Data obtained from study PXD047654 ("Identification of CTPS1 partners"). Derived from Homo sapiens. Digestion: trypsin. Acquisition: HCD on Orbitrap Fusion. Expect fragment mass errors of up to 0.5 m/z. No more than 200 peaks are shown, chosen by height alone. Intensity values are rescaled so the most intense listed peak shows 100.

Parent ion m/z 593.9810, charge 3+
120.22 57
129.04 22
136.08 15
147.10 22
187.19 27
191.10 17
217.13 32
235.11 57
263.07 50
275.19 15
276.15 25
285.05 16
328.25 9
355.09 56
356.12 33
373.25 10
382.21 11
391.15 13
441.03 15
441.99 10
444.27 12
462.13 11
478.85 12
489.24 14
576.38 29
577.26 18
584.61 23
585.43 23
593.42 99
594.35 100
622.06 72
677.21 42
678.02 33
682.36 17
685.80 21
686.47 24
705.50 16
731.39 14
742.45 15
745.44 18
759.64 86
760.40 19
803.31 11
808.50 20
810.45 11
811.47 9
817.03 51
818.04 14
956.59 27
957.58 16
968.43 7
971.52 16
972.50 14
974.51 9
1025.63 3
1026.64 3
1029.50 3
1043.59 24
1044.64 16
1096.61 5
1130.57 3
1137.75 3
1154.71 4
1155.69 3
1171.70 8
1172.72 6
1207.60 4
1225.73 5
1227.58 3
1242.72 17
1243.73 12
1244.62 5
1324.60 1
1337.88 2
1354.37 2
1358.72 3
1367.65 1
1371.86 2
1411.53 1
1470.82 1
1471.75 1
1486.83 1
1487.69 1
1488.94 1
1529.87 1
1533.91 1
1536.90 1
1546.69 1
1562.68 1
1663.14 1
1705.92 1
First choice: FDFQAQSPKELTLQK (confidence 0.99)
Molecular formula: C81H126N20O25; Intensity explained: 42%; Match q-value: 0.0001; Protein: Vinexin (SORBS3, O60504); Position in protein: 389-403; Taxon: Homo sapiens; Precursor neutral mass: 1778.921 Da
Matched peaks:
y1 +K: 147.10
y2 +Q: 275.19
y4 +TL: 489.24
y6 +EL: 731.39
y8 +PK: 956.59
y8 2+: 478.85
y9 +S: 1043.59
y10 +Q: 1171.70
y11 +A: 1242.72
y11 2+: 622.06
y12 2+ +Q: 685.80
y13 2+ +F: 759.64
y14 2+ +D: 817.03
b2 +FD: 263.07
y1-H2O: 129.04
y5-NH3: 585.43
y9-H2O: 1025.63
y9-NH3: 1026.64
y10-NH3: 1154.71
y11-NH3: 1225.73
a2: 235.11
a3: 382.21
immonium F: 120.22
y8 isotope: 957.58
y9 isotope: 1044.64
y10-NH3 isotope: 1155.69
y10 isotope: 1172.72
y11 isotope: 1243.73